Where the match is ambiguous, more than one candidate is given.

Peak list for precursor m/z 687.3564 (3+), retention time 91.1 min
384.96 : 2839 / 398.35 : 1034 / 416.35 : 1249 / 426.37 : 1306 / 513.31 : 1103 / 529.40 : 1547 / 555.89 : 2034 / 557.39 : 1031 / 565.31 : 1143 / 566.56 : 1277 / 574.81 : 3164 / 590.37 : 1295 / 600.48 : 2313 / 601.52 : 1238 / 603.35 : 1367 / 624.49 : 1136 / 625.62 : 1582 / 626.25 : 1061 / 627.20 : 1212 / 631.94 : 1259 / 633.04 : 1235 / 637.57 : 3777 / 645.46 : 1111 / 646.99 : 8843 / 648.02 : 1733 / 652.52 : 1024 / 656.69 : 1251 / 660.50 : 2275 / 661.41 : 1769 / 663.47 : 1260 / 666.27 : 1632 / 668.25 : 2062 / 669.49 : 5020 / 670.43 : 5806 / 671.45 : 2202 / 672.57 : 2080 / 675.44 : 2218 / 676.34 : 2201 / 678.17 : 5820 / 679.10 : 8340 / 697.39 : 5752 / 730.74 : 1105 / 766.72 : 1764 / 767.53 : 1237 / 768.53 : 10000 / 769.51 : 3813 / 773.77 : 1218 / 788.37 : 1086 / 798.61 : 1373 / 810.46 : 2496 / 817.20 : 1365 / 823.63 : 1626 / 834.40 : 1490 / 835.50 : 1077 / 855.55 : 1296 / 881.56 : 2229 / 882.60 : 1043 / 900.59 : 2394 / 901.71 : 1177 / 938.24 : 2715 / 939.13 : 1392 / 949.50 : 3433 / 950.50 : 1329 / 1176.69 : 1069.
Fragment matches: 416.35 -> y3 | 529.40 -> y4 | 600.48 -> y5 | 768.53 -> y7 | 384.96 -> y7^2 | 855.55 -> y8 | 566.56 -> y10^2 | 631.94 -> y11^2 | 513.31 -> b5 | 798.61 -> b8 | 603.35 -> b11^2 | 646.99 -> b12^2 | 766.72 -> b15^2 | 769.51 -> y7 isotope
Top hit: ALKEAADVMM[Oxidation]ESPAAIQLR (65%) / ALKEAADVM[Oxidation]MESPAAIQLR (35%)

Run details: Sample organism: Magallana gigas. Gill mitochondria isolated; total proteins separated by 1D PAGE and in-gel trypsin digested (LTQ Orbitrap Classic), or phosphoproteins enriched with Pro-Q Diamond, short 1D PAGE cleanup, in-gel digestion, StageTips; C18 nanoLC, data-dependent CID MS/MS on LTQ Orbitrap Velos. Conditions of this sample: material: gill mitochondria; extract: phosphoprotein-enriched mitochondrial proteins. enzyme=trypsin. Dissociation method: CID. Expect fragment mass errors of up to 0.5 m/z.